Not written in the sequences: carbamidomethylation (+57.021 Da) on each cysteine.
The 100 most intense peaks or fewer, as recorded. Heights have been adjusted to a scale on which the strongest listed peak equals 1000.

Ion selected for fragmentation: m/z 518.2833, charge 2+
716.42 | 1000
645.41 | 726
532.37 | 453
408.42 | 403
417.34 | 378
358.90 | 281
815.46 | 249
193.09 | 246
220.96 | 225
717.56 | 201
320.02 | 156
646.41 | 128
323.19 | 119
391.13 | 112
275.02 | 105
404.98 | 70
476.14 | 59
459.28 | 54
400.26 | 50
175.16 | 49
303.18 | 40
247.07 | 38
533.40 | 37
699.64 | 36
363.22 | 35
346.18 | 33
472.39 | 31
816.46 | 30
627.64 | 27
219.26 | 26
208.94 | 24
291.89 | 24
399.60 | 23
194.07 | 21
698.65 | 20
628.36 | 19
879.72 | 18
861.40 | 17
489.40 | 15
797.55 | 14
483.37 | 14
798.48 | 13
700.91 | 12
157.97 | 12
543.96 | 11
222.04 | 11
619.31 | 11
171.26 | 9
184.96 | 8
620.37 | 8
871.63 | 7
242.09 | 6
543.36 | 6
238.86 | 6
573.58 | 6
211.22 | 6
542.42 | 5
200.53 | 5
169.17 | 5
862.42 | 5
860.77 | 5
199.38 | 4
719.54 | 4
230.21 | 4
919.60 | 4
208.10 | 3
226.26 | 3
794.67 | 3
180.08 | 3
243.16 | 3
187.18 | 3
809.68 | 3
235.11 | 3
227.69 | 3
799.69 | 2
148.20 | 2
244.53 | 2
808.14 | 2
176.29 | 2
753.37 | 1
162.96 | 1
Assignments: y6 (716.42) | y5 (645.41) | y4 (532.37) | y7^2 (408.42) | y3 (417.34) | y6^2 (358.90) | y7 (815.46) | a2 (193.09) | b2 (220.96) | y6 iso1 (717.56) | b3 (320.02) | y5 iso1 (646.41) | y5^2 (323.19) | b4 (391.13) | y3-NH3 (400.26) | y1 (175.16) | y2 (303.18) | y4 iso1 (533.40) | a4 (363.22) | y7 iso1 (816.46)
Potential peptides:
1. GYVALDNKR, 0.99
Formula: C45H74N14O14
Calculated mass: 1034.5509 Da
Bonds covered: 7 of 8
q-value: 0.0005
Protein's organism: Bacillus subtilis
Precursor neutral mass: 1034.552 Da
Residues the ladder does not order: G1-Y2

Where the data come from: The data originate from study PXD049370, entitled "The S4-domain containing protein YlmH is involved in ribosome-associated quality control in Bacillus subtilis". Origin (species): Bacillus subtilis subsp. subtilis str. 168. Peptides were produced with trypsin as the protease. These spectra were measured on Q Exactive Plus. Fragments were measured at unit resolution, so match them within 0.5 m/z.